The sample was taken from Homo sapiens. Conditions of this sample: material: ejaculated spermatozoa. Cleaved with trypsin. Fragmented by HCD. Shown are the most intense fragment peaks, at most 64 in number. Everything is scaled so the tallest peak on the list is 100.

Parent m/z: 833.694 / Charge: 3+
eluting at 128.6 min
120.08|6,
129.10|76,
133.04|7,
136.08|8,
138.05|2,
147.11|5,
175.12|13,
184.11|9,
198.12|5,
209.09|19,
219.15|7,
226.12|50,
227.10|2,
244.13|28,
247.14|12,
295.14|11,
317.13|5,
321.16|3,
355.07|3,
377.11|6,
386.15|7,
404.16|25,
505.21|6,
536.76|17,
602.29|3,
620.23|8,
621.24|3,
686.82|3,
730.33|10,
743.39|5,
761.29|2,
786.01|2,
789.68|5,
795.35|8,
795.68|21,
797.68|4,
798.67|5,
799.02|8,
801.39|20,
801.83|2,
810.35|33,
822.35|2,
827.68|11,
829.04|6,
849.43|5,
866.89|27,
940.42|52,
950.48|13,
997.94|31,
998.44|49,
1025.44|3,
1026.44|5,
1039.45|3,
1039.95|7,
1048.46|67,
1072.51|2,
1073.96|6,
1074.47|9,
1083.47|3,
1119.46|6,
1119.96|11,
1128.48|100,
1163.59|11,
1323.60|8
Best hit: DKC[Carbamidomethyl]TDFLC[Carbamidomethyl]SNADRDQATYYR (99%)
Modifications: carbamidomethylation on C3 and carbamidomethylation on C8; Chemical formula: C103H155N31O38S2; Protein: GLIPR1-like protein 2 (GLIPR1L2, Q4G1C9); Residues: 216-235; Observed mass: 2498.060 Da; Order not fixed by the main ion series: A11-D12, R13-D14, Q15-A16, T17-Y19
Interpreted peaks:
* 1128.48 = y(18)^2
* 1048.46 = y(17)^2
* 940.42 = y(15)^2
* 226.12 = b(2)-18
* 998.44 = y(16)^2+i
* 810.35 = y(13)^2
* 997.94 = y(16)^2
* 244.13 = b(2)
* 866.89 = y(14)^2
* 404.16 = b(3)
* 795.68 = y(19)^3+i
* 801.39 = y(6)
* 536.76 = y(8)^2
* 175.12 = y(1)
* 1119.96 = y(18)-17^2
* 827.68 = prec-18^3
* 730.33 = y(12)^2
* 136.08 = Y immonium
* 795.35 = y(19)^3
* 620.23 = b(5)
* 133.04 = C(cam) immonium
* 386.15 = b(3)-18
* 1039.95 = y(17)-17^2
* 120.08 = F immonium
* 505.21 = b(4)
* 377.11 = internal-C[Carbamidomethyl]TD
* 1119.46 = y(18)-18^2
* 686.82 = y(11)^2
* 321.16 = y(2)-17
* 621.24 = b(10)^2
* 1039.45 = y(17)-18^2
* 602.29 = y(4)
* 1072.51 = y(8)
* 227.10 = b(2)-17
* 801.83 = y(13)-17^2